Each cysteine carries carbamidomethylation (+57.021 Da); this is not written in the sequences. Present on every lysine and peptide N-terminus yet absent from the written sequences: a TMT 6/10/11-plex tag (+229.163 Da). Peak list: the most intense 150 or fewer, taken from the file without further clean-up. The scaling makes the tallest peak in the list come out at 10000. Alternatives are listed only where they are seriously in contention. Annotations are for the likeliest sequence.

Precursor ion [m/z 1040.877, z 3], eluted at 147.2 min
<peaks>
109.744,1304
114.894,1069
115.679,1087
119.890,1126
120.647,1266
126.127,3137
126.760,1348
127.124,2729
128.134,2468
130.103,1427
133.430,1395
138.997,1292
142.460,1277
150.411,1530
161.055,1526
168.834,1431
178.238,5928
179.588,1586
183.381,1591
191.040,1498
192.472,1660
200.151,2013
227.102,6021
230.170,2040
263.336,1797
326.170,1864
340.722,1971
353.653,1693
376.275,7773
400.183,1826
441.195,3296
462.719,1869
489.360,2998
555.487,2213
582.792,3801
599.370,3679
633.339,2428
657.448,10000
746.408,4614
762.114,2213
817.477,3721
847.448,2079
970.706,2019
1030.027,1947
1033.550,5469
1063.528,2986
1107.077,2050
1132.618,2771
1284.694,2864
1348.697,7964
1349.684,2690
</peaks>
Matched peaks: 376.275 y1 +K; 489.360 y2 +L; 657.448 y4 +PA; 817.477 y5 +C; 1033.550 y7 +SE; 1132.618 y8 +V; 599.370 b4; 746.408 b5 +M[Oxidation]; 847.448 b6 +T; 1063.528 b8 +TD; 1348.697 b11 +TLA; 1284.694 b11-CH4SO; 227.102 int PE; 326.170 int PEV; 441.195 int PEVD; 230.170 whole tag; 126.127 reporter; 127.124 reporter; 128.134 reporter
Best candidate: AQGIM[Oxidation]TTDTLAPEVDSLVSECPALK
Confidence: 0.90
Lower-ranked matches: none close
Molecular formula: C128[13C]8H228N30[15N]2O46S2 | Cleavages seen: 11 of 24 | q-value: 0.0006 | Protein match: medium-chain acyl-CoA ligase (ACSM1, A0ABI7Z394) | Residues: 159-183 | Order not shown by the fragments: A1-I4, T7-D8, T9-A11, P12-L17, S19-E20, P22-A23

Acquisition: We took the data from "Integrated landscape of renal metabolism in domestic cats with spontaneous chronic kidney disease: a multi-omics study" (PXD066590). Taxonomy: Felis catus. Peptides were generated by digestion with trypsin. Acquired on Orbitrap Fusion Lumos.